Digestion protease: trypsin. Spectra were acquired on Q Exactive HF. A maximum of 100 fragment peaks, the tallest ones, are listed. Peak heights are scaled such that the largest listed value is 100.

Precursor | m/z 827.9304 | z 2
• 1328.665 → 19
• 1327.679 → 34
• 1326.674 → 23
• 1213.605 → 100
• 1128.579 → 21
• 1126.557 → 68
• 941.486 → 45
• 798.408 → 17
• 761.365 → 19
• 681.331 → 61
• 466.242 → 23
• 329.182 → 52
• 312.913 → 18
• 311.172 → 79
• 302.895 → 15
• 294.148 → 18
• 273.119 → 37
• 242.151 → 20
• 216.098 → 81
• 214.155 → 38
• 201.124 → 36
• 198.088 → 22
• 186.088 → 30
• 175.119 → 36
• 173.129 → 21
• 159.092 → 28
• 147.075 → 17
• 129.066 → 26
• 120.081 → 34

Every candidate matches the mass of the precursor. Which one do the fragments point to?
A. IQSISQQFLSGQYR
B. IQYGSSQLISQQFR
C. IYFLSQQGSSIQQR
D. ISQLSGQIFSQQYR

Option D. In terms of matched b and y ions, the counts are 7 for A, 2 for B, 1 for C and 9 for D.

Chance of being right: 0.99
Identified fragments: y10 (1213.605), SQ internal (216.098), b3-H2O (311.172), y9 (1126.557), y5 (681.331), b3 (329.182), y7 (941.486), QL-CO internal (214.155), SGQ internal (273.119), y1 (175.119), b2 (201.124), y11 13C (1327.679), imm. F (120.081), GQ internal (186.088), y11 (1326.674), y3 (466.242), SQ-H2O internal (198.088), a2 (173.129), QL internal (242.151)